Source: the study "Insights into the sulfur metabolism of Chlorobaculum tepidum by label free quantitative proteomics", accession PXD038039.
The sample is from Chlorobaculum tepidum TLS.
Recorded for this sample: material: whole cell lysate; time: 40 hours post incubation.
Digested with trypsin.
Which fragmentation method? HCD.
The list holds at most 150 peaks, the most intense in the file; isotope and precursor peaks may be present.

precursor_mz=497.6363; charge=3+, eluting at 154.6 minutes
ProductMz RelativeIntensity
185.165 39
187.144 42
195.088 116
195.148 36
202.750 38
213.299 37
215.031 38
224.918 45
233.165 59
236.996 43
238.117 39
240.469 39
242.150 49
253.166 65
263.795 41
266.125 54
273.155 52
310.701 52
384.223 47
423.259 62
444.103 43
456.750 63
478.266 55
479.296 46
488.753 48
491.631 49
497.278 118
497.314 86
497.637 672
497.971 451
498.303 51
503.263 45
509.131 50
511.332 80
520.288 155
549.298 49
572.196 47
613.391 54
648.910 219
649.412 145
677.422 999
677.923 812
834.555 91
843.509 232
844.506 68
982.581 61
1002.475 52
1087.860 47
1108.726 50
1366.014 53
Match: HGAIIRPLLPFTR
Assignment confidence: 90%
Modified residues: none; Elemental formula: C70H115N21O15; Monoisotopic mass: 1489.8882 Da; Explained intensity: 71%; Backbone bonds with an ion: 5 of 12; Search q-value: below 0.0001; Protein: tRNA(Ile)-lysidine synthase (tilS, Q8KC15); Position in protein: 159-171; Organism: Chlorobaculum tepidum
Annotated peaks: 520.288 y4, 843.509 y7, 613.391 y10++, 648.910 y11++, 677.422 y12++, 195.088 b2, 266.125 b3, 503.263 y4-NH3, 982.581 y8-NH3, 491.631 precursor-H2O+++, 497.637 precursor+++, 242.150 int(GAI), 497.971 precursor+++ 13C, 498.303 precursor+++ 13C2, 649.412 y11++ 13C, 677.923 y12++ 13C, 844.506 y7 13C